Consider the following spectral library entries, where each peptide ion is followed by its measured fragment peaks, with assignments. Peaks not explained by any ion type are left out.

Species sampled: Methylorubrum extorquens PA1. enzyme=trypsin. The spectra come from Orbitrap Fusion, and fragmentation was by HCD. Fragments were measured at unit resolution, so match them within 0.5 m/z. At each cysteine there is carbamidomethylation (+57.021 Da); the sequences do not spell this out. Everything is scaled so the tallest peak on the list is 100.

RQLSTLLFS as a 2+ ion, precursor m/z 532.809
(120.15, 100) (imm. F); (129.23, 5) (a1); (235.14, 5) (y2-H2O); (253.05, 29) (y2); (348.21, 6) (y3-H2O); (398.21, 8) (b3); (568.38, 17) (b5-H2O); (586.41, 14) (b5); (682.48, 4) (b6-NH3); (699.43, 57) (b6)
(700.58, 13) (b6 13C); (812.61, 85) (b7); (813.71, 17) (b7 13C)
Est. probability: 95%

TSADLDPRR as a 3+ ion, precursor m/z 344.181
(175.11, 20) (y1); (189.16, 5) (b2); (214.71, 100) (y3 2+); (272.10, 8) (y4 2+); (375.19, 2) (b4); (428.28, 5) (y3)
Est. probability: 99%

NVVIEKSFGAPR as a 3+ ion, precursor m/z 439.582
(120.17, 62) (imm. F); (157.12, 21) (y1-H2O or b3 2+); (175.14, 20) (y1); (186.15, 100) (a2); (214.05, 25) (b2); (343.15, 42) (y3); (400.17, 20) (y4); (547.32, 26) (y5); (552.60, 28) (y10 2+); (762.46, 19) (y7)
(891.43, 30) (y8)
Est. probability: 99%

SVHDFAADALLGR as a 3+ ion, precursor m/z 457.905
(120.18, 8) (imm. F); (159.11, 12) (a2); (173.17, 10) (y3 2+); (175.12, 30) (y1); (187.05, 10) (b2); (215.14, 10) (y2-NH3); (232.18, 35) (y2); (345.18, 100) (y3); (529.46, 23) (y5); (530.34, 6) (y5 13C)
(558.29, 7) (a5); (639.35, 14) (b6-H2O); (644.36, 36) (y6); (657.36, 28) (b6); (658.47, 6) (b6 13C); (728.48, 13) (b7); (843.39, 21) (b8); (844.41, 10) (b8 13C); (914.47, 8) (b9)
Est. probability: 99%